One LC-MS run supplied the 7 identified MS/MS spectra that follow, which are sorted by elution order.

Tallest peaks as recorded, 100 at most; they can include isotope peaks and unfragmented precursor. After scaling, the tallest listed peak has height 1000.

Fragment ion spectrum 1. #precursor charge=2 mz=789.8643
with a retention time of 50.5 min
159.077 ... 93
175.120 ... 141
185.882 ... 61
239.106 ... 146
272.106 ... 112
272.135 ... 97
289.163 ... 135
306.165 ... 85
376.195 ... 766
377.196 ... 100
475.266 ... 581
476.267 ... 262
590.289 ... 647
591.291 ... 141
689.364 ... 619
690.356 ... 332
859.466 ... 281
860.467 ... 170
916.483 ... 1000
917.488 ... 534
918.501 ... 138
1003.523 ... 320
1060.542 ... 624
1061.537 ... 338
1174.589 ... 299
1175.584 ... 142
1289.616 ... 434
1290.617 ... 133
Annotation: [(175.120, "y1 +R"), (289.163, "y2 +N"), (376.195, "y3 +S"), (475.266, "y4 +V"), (590.289, "y5 +D"), (689.364, "y6 +V"), (859.466, "y8 +GI"), (916.483, "y9 +G"), (1003.523, "y10 +S"), (1060.542, "y11 +G"), (1174.589, "y12 +N"), (1289.616, "y13 +D"), (159.077, "b2 +GT"), (272.135, "y2-17"), (272.106, "b3-18"), (377.196, "y3 13C"), (476.267, "y4 13C"), (591.291, "y5 13C"), (860.467, "y8 13C"), (917.488, "y9 13C"), (1061.537, "y11 13C"), (1175.584, "y12 13C"), (1290.617, "y13 13C")]
First choice: GTMDNGSGGIVDVSNR
Estimated probability: 0.99
Lower-ranked matches: none found
Molecular formula: C61H103N21O26S
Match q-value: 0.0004
From protein: Uncharacterized protein (THAPSDRAFT_25838, B8CG95)

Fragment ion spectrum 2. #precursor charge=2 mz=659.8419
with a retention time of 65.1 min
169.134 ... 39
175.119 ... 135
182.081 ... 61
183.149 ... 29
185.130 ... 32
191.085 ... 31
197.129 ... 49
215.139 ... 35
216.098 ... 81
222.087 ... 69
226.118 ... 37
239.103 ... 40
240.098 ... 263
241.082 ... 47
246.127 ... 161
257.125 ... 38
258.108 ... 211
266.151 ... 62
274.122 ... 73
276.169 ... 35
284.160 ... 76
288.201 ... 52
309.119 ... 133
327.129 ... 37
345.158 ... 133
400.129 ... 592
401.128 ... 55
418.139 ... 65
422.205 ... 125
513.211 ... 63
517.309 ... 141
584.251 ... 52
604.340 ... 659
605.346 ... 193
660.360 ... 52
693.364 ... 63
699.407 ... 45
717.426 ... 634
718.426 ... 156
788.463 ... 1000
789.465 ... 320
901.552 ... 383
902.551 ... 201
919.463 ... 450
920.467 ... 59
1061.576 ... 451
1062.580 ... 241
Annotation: [(175.119, "y1 +R"), (288.201, "y2 +L"), (517.309, "y4 +TQ"), (604.340, "y5 +S"), (717.426, "y6 +L"), (788.463, "y7 +A"), (901.552, "y8 +L"), (1061.576, "y9 +C[Carbamidomethyl]"), (258.108, "b2 +EQ"), (418.139, "b3 +C[Carbamidomethyl]"), (240.098, "b2-18"), (241.082, "b2-17"), (400.129, "b3-18"), (513.211, "b4-18"), (584.251, "b5-18"), (185.130, "int(LA)"), (246.127, "int(C[Carbamidomethyl]L-28)"), (274.122, "int(C[Carbamidomethyl]L)"), (345.158, "int(C[Carbamidomethyl]LA)"), (605.346, "y5 13C"), (718.426, "y6 13C"), (789.465, "y7 13C"), (902.551, "y8 13C"), (1062.580, "y9 13C")]
First choice: EQC[Carbamidomethyl]LALSTQLR
Estimated probability: 0.99
Lower-ranked matches: none found
Molecular formula: C54H95N17O19S
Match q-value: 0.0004
From protein: Photosystem I reaction center subunit II (psaD, A0T0T5)

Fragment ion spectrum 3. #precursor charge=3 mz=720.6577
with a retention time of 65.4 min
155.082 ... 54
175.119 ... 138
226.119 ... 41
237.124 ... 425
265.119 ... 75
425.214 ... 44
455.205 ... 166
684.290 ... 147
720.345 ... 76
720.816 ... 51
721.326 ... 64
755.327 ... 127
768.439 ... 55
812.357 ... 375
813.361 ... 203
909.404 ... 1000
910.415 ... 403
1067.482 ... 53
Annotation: [(175.119, "y1 +R"), (684.290, "y4 +WC[Carbamidomethyl]Y"), (755.327, "y5 +A"), (812.357, "y6 +G"), (909.404, "y7 +P"), (455.205, "y7^2+"), (1067.482, "y9 +GT"), (265.119, "b2 +TY"), (237.124, "a2"), (155.082, "int(PG)"), (226.119, "int(PGA)"), (813.361, "y6 13C"), (910.415, "y7 13C")]
First choice: TYNGQGGVAGTSGTPGAWC[Carbamidomethyl]YR
Estimated probability: 0.90
Lower-ranked matches: none found
Molecular formula: C92H134N28O31S
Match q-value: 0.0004
From protein: Uncharacterized protein (THAPSDRAFT_1896, B8BS85)

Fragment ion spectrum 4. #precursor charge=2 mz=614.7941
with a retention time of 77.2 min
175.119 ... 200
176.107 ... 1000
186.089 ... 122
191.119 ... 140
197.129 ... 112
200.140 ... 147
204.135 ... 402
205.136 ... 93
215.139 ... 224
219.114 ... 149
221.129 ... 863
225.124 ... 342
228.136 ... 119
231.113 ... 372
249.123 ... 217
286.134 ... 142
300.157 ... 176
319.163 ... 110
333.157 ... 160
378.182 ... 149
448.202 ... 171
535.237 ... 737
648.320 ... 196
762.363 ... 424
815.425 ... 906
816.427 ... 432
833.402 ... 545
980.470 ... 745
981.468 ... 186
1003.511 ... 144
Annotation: [(204.135, "y2 +GK"), (319.163, "y3 +D"), (448.202, "y4 +E"), (535.237, "y5 +S"), (648.320, "y6 +L"), (762.363, "y7 +N"), (833.402, "y8 +A"), (980.470, "y9 +F"), (249.123, "b2 +FT"), (231.113, "b2-18"), (378.182, "b3-18"), (221.129, "a2"), (186.089, "int(AN)"), (191.119, "int(FA-28)"), (200.140, "int(NL-28)"), (219.114, "int(FA)"), (228.136, "int(NL)"), (333.157, "int(FAN)"), (205.136, "y2 13C"), (981.468, "y9 13C")]
First choice: FTFANLSEDGK
Estimated probability: 0.99
Lower-ranked matches: none found
Molecular formula: C55H81N13O19
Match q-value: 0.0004
From protein: Uncharacterized protein (THAPSDRAFT_25047, B8CDB9)

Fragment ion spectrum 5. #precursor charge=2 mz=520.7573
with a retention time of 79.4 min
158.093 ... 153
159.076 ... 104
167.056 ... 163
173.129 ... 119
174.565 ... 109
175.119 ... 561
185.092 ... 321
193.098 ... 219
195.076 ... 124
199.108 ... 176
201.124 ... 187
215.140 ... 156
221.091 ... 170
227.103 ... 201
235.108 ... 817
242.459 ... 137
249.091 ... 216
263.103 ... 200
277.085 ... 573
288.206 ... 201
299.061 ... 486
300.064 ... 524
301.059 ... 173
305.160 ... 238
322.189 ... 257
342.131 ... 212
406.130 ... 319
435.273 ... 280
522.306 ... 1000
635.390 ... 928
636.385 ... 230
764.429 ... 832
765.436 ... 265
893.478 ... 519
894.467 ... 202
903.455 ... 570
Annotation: [(175.119, "y1 +R"), (322.189, "y2 +F"), (435.273, "y3 +L"), (635.390, "y5 +LS"), (764.429, "y6 +E"), (893.478, "y7 +E"), (277.085, "b2 +M[Oxidation]E"), (406.130, "b3 +E"), (158.093, "y1-17"), (305.160, "y2-17"), (342.131, "b3-64"), (249.091, "a2"), (173.129, "int(LS-28)"), (201.124, "int(LS)"), (765.436, "y6 13C")]
First choice: M[Oxidation]EELSLFR
Estimated probability: 0.99
Lower-ranked matches: none found
Molecular formula: C45H73N11O15S
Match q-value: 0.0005

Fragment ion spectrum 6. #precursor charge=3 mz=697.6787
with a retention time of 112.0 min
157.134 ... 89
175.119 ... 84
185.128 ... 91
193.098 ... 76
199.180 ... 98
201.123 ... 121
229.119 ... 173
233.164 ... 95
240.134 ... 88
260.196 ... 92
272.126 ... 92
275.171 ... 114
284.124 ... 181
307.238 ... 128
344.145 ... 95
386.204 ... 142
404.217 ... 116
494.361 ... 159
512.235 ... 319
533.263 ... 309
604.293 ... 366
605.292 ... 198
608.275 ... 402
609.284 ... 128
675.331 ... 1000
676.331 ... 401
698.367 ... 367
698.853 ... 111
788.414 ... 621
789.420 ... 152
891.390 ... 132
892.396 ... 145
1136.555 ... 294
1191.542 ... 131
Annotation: [(275.171, "y2 +QK"), (404.217, "y3 +E"), (604.293, "y5 +AE"), (675.331, "y6 +A"), (788.414, "y7 +I"), (608.275, "b5"), (891.390, "b8 +PAD"), (386.204, "y3-18"), (233.164, "a2"), (157.134, "int(AL-28)"), (185.128, "int(AL)"), (201.123, "int(DL-28)"), (229.119, "int(DL)"), (240.134, "int(APA)"), (272.126, "int(AAE)"), (284.124, "int(PAD)"), (344.145, "int(DLD)"), (512.235, "int(PADLD)"), (605.292, "y5 13C"), (609.284, "b5 13C"), (676.331, "y6 13C"), (789.420, "y7 13C"), (892.396, "b8 13C")]
First choice: FLEM[Oxidation]APADLDALIAAEEQK
Estimated probability: 0.90
Lower-ranked matches: none found
Molecular formula: C92H147N21O32S
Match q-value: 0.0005
From protein: Thioredoxin domain-containing protein (THAPSDRAFT_28842, B8C4S9)

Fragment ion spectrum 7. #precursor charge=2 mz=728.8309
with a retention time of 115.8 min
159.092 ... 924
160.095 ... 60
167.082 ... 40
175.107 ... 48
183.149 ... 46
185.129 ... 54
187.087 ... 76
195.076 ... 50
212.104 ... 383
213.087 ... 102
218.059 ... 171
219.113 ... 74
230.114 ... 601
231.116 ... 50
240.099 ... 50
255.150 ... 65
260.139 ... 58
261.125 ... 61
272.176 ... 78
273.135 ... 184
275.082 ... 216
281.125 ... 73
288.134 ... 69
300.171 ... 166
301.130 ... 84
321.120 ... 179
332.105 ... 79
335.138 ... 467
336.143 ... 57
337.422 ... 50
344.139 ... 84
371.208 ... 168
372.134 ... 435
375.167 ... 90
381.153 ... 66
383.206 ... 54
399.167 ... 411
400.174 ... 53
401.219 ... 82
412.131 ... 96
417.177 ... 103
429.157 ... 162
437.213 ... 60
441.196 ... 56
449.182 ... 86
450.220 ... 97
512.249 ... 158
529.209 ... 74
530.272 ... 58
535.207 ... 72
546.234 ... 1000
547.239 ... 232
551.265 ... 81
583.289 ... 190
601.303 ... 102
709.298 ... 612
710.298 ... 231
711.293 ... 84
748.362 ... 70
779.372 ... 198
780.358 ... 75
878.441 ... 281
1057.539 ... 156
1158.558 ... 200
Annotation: [(175.107, "y2 +GV"), (335.138, "y3 +C[Carbamidomethyl]"), (449.182, "y4 +N"), (546.234, "y5 +P"), (709.298, "y6 +Y"), (417.177, "b3 +ETW"), (601.303, "b5 +LA"), (748.362, "b6 +F"), (529.209, "y5-17"), (213.087, "b2-18"), (399.167, "b3-18"), (512.249, "b4-18"), (583.289, "b5-18"), (185.129, "int(LA)"), (212.104, "int(PN)"), (218.059, "int(C[Carbamidomethyl]G)"), (219.113, "int(AF)"), (260.139, "int(TW-28)"), (261.125, "int(YP)"), (272.176, "int(WL-28)"), (275.082, "int(NC[Carbamidomethyl])"), (288.134, "int(TW)"), (300.171, "int(WL)"), (371.208, "int(WLA)"), (372.134, "int(PNC[Carbamidomethyl])"), (375.167, "int(YPN)"), (383.206, "int(TWL-18)"), (401.219, "int(TWL)"), (429.157, "int(PNC[Carbamidomethyl]G)"), (159.092, "immonium W"), (160.095, "immonium W 13C"), (336.143, "y3 13C"), (547.239, "y5 13C"), (710.298, "y6 13C")]
First choice: ETWLAFYPNC[Carbamidomethyl]GV
Estimated probability: 0.99
Lower-ranked matches: none found
Molecular formula: C68H93N15O19S
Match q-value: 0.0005
From protein: Choline transporter-like protein (THAPSDRAFT_22820, B8C3B3)

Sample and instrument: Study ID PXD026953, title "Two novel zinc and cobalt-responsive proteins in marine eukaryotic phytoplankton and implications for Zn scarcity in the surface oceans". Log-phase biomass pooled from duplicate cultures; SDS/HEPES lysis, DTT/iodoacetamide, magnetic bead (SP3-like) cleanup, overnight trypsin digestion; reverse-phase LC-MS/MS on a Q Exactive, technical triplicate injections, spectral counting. The sample: organism: Thalassiosira pseudonana; strain: CCMP1335; material: whole cells; treatment: cobalt added (no zinc); time: log phase; medium: EDTA-buffered trace metal seawater medium. The proteins were cleaved with trypsin. Run on Q Exactive.